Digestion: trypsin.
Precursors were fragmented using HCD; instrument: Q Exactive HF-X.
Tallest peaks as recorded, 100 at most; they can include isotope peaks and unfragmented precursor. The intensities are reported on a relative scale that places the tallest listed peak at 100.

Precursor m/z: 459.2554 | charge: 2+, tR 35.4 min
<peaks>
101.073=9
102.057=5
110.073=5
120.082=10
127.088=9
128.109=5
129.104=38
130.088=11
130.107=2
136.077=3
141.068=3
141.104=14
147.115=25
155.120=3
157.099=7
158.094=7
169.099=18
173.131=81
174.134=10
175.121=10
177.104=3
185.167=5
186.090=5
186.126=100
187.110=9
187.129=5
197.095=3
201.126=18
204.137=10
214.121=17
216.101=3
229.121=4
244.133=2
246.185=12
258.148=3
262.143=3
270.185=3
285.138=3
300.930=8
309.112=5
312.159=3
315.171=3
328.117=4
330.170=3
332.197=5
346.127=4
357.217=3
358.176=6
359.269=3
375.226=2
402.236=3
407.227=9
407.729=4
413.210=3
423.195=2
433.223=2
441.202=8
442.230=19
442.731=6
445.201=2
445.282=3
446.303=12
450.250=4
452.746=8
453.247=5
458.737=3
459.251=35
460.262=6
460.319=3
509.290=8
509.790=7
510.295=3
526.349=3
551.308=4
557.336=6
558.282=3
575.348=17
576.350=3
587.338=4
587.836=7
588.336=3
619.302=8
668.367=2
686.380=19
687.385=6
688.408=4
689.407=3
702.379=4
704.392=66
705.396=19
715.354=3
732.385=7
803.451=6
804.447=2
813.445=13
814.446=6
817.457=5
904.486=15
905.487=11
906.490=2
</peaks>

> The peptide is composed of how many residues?
Its length is 8 residues.

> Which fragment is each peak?
102.06 imm E; 129.10 y1-H2O; 130.09 y1-NH3; 130.11 y1-H2O 13C; 147.12 y1; 186.13 a2; 187.13 a2 13C; 197.10 b2-NH3; 214.12 b2; 246.19 y2; 312.16 int ESL-H2O; 315.17 a3; 328.12 int EES-H2O; 330.17 int ESL; 346.13 int EES; 359.27 y3; 402.24 y7 2+; 445.20 int VEES; 446.30 y4; 450.25 prec-H2O 2+; 557.34 y5-H2O; 575.35 y5; 576.35 y5 13C; 686.38 y6-H2O; 687.39 y6-H2O 13C; 704.39 y6; 705.40 y6 13C

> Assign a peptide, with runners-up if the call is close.
NVEESLVK
Chance of being right: 99%
Looks chimeric with: TVGVISEDKIQGK (3+), giving 201.13 b2; 204.14 y2; 258.15 b3; 332.20 y3; 357.22 b4; 445.28 y4; 688.41 y6; 817.46 y7; 904.49 y8